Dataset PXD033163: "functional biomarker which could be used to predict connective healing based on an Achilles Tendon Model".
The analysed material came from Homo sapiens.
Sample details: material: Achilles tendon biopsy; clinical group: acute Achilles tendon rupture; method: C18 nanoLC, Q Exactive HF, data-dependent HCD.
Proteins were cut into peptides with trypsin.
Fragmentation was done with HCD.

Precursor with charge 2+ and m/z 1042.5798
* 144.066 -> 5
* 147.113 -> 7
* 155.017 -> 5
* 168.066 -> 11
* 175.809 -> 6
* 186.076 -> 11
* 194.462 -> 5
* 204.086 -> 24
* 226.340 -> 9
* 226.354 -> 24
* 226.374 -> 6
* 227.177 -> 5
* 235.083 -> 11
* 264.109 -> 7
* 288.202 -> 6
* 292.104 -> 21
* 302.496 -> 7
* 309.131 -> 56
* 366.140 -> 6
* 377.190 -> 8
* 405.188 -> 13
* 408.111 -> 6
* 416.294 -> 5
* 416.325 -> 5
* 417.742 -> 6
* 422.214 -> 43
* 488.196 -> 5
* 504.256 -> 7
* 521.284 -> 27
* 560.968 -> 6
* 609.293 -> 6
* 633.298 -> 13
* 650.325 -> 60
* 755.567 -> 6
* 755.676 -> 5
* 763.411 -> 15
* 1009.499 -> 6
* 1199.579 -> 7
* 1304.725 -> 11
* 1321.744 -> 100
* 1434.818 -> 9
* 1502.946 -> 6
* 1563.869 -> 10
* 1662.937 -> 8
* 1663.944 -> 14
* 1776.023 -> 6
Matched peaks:
1321.74	y12
650.33	b5
309.13	b2
422.21	b3
521.28	b4
292.10	b2-NH3
763.41	b6
1663.94	y15 13C
633.30	b5-NH3
405.19	b3-NH3
1304.73	y12-NH3
1563.87	y14
1434.82	y13
1662.94	y15
504.26	b4-NH3
1776.02	y16
288.20	y2
Peptide candidates:
  NH(cam)LVEIPPNLPSSLVELR [25%]
  (cam)-NHLVEIPPNLPSSLVELR [15%]
Observed mass: 2083.145 Da